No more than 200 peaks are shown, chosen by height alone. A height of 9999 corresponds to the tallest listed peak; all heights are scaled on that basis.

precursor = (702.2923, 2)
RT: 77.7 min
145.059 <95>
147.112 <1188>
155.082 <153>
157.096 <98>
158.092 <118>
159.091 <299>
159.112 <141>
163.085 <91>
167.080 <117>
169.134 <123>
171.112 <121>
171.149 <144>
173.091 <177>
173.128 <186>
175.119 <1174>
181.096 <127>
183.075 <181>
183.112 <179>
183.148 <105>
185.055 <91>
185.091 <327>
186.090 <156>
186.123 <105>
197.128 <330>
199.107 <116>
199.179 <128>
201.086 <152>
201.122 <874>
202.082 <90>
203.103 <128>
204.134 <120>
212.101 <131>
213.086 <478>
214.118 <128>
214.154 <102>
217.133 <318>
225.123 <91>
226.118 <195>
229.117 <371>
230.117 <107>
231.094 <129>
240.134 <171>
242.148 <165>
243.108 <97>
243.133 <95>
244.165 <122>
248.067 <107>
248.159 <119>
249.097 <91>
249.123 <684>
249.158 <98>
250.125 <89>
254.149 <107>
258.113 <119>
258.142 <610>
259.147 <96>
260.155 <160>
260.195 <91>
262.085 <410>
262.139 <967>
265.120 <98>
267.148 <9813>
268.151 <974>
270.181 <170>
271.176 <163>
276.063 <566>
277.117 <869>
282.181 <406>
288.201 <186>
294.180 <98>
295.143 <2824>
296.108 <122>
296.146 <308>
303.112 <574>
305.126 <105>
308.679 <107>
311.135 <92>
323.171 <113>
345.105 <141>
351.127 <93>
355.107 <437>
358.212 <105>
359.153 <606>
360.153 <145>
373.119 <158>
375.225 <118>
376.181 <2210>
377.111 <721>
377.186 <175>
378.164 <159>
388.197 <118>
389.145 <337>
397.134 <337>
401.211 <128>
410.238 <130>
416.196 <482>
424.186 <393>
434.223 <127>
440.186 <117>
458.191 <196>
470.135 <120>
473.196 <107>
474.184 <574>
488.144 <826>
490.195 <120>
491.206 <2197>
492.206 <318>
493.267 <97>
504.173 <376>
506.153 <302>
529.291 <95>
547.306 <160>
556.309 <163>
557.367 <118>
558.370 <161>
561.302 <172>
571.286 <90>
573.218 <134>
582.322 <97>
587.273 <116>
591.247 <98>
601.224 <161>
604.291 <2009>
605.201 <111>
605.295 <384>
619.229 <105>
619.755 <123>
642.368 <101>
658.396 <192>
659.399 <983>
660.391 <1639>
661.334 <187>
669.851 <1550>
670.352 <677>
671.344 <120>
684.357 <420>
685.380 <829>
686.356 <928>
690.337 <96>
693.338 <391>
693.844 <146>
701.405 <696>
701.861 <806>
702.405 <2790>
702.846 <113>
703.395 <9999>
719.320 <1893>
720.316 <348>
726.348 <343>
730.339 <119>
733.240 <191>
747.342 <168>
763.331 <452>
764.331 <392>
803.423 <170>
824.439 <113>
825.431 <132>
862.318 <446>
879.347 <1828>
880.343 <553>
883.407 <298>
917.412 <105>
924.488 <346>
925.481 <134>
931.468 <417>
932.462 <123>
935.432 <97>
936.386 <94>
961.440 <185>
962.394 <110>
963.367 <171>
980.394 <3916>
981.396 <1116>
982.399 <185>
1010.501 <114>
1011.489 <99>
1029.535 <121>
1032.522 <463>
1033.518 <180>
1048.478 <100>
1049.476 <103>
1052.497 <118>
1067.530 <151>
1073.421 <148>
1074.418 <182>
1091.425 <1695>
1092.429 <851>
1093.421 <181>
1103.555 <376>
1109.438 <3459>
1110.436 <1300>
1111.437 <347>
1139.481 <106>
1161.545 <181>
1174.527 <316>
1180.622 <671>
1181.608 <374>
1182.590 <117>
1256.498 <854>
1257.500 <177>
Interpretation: FFETC[Carbamidomethyl]DLDNDK, probability 99%
Monoisotopic mass: 1402.5711 Da
Explained intensity: 52%
Bond coverage: 10 of 10
From protein: SPARC (SPARC, P09486)
Location: 269-279
Stretches of unproven order: none
What each peak is:
* 267.148 = a2
* 980.394 = y8
* 1109.438 = y9
* 295.143 = b2
* 376.181 = y3
* 491.206 = y4
* 604.291 = y5
* 719.320 = y6
* 879.347 = y7
* 1091.425 = y9-18
* 1110.436 = y9 isotope
* 147.112 = y1
* 981.396 = y8 isotope
* 268.151 = a2 isotope
* 262.139 = y2
* 201.122 = internal DL-28
* 277.117 = internal FE
* 1256.498 = y10
* 1092.429 = y9-18 isotope
* 377.111 = internal TC[Carbamidomethyl]D
* 249.123 = internal FE-28
* 359.153 = y3-17
* 474.184 = y4-17
* 276.063 = internal C[Carbamidomethyl]D
* 880.343 = y7 isotope
* 213.086 = internal ET-18
* 862.318 = y7-17
* 262.085 = internal TC[Carbamidomethyl]
* 424.186 = b3
* 605.295 = y5 isotope
* 504.173 = internal C[Carbamidomethyl]DLD
* 229.117 = internal DL
* 1111.437 = y9 2nd isotope
* 389.145 = internal C[Carbamidomethyl]DL
* 492.206 = y4 isotope
* 296.146 = b2 isotope
* 506.153 = internal ETC[Carbamidomethyl]D
* 982.399 = y8 2nd isotope
* 1257.500 = y10 isotope
* 377.186 = y3 isotope
* 963.367 = y8-17
* 378.164 = internal FET
* 360.153 = internal FET-18
* 345.105 = internal DND
* 231.094 = internal ET
* 203.103 = internal ET-28
* 619.755 = y10-18^2
* 490.195 = internal TC[Carbamidomethyl]DL
* 248.067 = internal C[Carbamidomethyl]D-28
* 473.196 = y4-18
* 250.125 = internal FE-28 isotope

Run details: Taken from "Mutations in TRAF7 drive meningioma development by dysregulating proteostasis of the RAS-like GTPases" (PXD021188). The sample originates from Homo sapiens. Conditions of this sample: material: primary meningeal cells; extract: tryptic digest, total proteome. Proteins were proteolysed with trypsin. The spectra were recorded on Q Exactive HF.